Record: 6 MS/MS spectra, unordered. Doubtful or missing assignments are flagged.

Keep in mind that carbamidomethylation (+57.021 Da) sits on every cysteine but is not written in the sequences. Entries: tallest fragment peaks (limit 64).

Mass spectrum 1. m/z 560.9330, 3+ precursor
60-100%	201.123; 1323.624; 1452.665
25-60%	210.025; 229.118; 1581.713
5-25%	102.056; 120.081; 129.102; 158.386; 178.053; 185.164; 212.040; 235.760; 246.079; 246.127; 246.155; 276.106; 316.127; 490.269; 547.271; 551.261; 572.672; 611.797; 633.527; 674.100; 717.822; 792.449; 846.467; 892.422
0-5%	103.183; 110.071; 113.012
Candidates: {"VEETEDADAFRVSGR": "90%"}
Fragment ions: 1452.67 y(13) | 1323.62 y(12) | 201.12 a(2) | 229.12 b(2) | 1581.71 y(14) | 547.27 y(10)^2 | 792.45 y(7) | 611.80 y(11)^2 | 717.82 y(13)-H2O^2 | 120.08 F immonium | 102.06 E immonium

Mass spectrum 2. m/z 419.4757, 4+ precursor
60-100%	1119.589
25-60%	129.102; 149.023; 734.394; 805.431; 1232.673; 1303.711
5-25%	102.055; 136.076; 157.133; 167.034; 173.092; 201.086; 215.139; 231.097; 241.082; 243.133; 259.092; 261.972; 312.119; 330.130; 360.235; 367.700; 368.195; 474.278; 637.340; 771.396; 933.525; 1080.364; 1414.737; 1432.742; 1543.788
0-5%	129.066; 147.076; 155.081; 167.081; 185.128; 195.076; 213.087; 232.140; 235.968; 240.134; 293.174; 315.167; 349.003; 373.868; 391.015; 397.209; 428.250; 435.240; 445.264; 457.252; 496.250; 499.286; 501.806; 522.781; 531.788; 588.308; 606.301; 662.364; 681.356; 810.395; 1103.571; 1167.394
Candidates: {"IEEALGEKAPYNGRK": "99%"}
Fragment ions: 1119.59 y(10) | 734.39 y(6) | 1232.67 y(11) | 1303.71 y(12) | 805.43 y(7) | 129.10 y(1)-H2O | 1543.79 y(14)-H2O | 933.53 y(8) | 1414.74 y(13)-H2O | 215.14 a(2) | 474.28 y(4) | 367.70 y(6)^2 | 231.10 EE-CO internal | 102.06 E immonium | 241.08 EE-H2O internal | 259.09 EE internal | 243.13 b(2) | 637.34 y(5) | 312.12 EEA-H2O internal | 157.13 AL-CO internal | 330.13 EEA internal | 360.24 y(3) | 1432.74 y(13) | 201.09 EA internal | 136.08 Y immonium | 173.09 EA-CO internal | 531.79 y(9)^2 | 435.24 y(12)^3 | 373.87 y(10)^3 | 428.25 LGEK internal | 315.17 GEK internal | 522.78 y(9)-H2O^2 | 457.25 y(4)-NH3 | 185.13 AL internal

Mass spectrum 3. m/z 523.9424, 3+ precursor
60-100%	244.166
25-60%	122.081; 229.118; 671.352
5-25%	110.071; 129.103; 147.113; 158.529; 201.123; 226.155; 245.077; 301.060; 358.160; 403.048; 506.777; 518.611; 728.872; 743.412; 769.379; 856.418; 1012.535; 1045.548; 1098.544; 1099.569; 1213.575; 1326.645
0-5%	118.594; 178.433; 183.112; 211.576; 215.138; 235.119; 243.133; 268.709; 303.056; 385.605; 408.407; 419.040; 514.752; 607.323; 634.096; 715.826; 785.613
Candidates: {"LDEISPGDKQKDPK": "99%"}
Fragment ions: 244.17 y(2) | 229.12 b(2) | 671.35 y(12)^2 | 728.87 y(13)^2 | 1326.65 b(12) | 1099.57 y(10) | 358.16 b(3) | 201.12 a(2) | 129.10 y(1)-H2O | 506.78 y(9)^2 | 245.08 DE internal | 147.11 y(1) | 1012.54 y(9) | 226.16 y(2)-H2O | 215.14 EI-CO internal | 243.13 EI internal

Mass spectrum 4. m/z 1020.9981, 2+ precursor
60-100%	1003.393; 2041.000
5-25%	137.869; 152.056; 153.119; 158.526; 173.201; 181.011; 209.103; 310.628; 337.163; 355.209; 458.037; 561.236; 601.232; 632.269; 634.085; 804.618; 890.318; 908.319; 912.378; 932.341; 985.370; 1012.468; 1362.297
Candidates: {"AHQQQFDGWVNEALAAQK": "60%", "other": "40%"}
Fragment ions: 2041.00 precursor | 209.10 b(2) | 912.38 b(8) | 1012.47 precursor-NH3^2 | 337.16 b(3)

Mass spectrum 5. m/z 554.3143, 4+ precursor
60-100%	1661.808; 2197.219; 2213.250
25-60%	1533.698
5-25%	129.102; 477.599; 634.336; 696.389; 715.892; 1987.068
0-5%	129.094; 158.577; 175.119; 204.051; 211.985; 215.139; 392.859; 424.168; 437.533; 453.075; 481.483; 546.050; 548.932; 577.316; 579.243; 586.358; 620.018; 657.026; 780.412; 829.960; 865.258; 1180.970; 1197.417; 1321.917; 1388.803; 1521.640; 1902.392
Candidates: {"KVDFTEYLLMIFKLVQAR": "60%", "other": "40%"}
Fragment ions: 1987.07 y(16) | 586.36 y(5) | 657.03 b(16)^3 | 175.12 y(1)

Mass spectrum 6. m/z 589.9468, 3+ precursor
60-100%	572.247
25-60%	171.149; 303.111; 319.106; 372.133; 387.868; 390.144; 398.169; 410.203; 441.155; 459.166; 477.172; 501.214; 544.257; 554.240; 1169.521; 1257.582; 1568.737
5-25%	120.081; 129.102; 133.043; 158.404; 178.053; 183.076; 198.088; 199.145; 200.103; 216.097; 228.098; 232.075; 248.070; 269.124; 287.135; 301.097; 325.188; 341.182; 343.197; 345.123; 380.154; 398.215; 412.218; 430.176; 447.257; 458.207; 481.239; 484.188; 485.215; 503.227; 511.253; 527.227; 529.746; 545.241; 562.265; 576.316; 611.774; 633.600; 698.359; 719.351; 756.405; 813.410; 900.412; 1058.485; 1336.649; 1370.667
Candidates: {"(pyro)-QASQLAQSASDTAQHGGK": "90%"}
Fragment ions: 1257.58 y(13) | 1169.52 y(12)-NH3 | 1568.74 y(16)-NH3 | 398.17 b(4) | 1370.67 y(14) | 529.75 y(11)^2 | 1058.49 y(11) | 129.10 y(1)-H2O | 380.15 b(4)-H2O | 511.25 b(5) | 900.41 y(9) | 698.36 y(7) | 183.08 b(2) | 398.22 y(4)

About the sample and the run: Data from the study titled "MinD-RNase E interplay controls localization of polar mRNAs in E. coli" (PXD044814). Sample species: Escherichia coli. Digestion was done with trypsin. Data acquired on Q Exactive Plus. Fragment m/z values are singly charged equivalents where a charge could be assigned, and as recorded otherwise.